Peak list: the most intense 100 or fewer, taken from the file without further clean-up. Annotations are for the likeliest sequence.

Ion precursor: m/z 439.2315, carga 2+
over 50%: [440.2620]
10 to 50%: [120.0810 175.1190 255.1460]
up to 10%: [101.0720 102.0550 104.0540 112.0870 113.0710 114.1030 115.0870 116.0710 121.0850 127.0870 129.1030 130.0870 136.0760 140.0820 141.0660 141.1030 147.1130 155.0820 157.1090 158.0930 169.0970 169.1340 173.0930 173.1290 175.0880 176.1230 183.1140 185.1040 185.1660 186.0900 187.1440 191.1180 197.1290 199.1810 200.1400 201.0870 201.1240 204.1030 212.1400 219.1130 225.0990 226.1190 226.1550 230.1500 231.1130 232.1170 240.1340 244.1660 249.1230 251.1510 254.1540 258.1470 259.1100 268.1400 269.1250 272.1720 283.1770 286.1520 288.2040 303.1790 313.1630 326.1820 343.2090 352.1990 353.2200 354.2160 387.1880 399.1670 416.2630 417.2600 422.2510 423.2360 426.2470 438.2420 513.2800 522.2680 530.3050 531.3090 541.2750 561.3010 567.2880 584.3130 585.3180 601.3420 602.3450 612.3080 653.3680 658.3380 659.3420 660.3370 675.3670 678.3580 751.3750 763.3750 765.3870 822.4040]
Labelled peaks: {"101.0720": "immonium Q", "102.0550": "a1", "112.0870": "immonium R-NH3", "120.0810": "immonium F", "121.0850": "immonium F+i", "157.1090": "y1-H2O", "158.0930": "y1-NH3", "175.1190": "y1", "176.1230": "y1+i", "249.1230": "a2", "259.1100": "b2-H2O", "286.1520": "y2-NH3", "303.1790": "y2", "416.2630": "y3", "513.2800": "y4-NH3", "530.3050": "y4", "531.3090": "y4+i", "584.3130": "y5-NH3", "585.3180": "y5-NH3+i", "601.3420": "y5", "602.3450": "y5+i"}
Possible identities:
#1 EFANIQR	99%
Modified residues: none; Theoretical neutral mass: 876.4454 Da; Precursor mass error: +3.5 ppm; Protein's organism: Neurospora crassa; Measured neutral mass: 876.448 Da

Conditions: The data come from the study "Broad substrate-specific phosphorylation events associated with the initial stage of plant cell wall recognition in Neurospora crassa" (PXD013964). This one is from Neurospora crassa. Sample details: strain: FGSC 2489; genotype: wild type; medium: Vogel's salts, pre-grown on 2% sucrose; treatment: D-galacturonic acid + L-rhamnose; dose: 1 mM each; time: 2 minute. Protein cleavage by trypsin. For these measurements the instrument was Q Exactive.